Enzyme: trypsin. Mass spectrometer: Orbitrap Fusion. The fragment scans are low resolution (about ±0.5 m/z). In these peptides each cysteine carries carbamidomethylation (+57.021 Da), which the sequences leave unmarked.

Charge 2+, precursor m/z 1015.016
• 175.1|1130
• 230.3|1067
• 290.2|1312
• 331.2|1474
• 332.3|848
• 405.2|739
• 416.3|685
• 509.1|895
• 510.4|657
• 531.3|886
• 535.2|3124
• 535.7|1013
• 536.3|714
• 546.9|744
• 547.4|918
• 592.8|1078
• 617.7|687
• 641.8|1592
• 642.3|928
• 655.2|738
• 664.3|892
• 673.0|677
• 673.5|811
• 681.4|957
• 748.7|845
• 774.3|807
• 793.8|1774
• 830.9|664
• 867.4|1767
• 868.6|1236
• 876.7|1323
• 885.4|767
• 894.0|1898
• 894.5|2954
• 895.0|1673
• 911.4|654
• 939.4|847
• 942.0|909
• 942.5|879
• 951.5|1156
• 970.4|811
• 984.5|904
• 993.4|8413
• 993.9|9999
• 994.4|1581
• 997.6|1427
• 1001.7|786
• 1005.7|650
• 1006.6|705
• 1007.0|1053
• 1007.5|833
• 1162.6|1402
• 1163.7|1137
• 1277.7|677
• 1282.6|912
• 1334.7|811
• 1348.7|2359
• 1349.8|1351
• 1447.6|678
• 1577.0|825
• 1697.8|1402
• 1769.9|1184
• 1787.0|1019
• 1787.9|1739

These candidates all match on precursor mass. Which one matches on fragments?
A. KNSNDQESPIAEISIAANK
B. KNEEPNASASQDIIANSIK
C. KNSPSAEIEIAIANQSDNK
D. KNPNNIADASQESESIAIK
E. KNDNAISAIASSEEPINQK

D, sequence KNPNNIADASQESESIAIK. Matched b and y ions by option: 9 for A, 7 for B, 6 for C, 17 for D and 4 for E.

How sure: 0.99
Peak labels:
  1348.7 y13
  894.0 y17^2
  867.4 b8
  641.8 b12^2
  331.2 y3
  1162.6 y11
  1349.8 y13 isotope
  876.7 y8 or b17-18^2
  868.6 b8 isotope
  1769.9 b17
  951.5 y18^2
  1163.7 y11 isotope
  1007.0 parent-17^2
  1787.0 y17
  681.4 b6
  1282.6 b12
  942.0 b18^2 or y18-18^2
  664.3 b6-17
  531.3 y5
  1007.5 b10-18
  1277.7 y12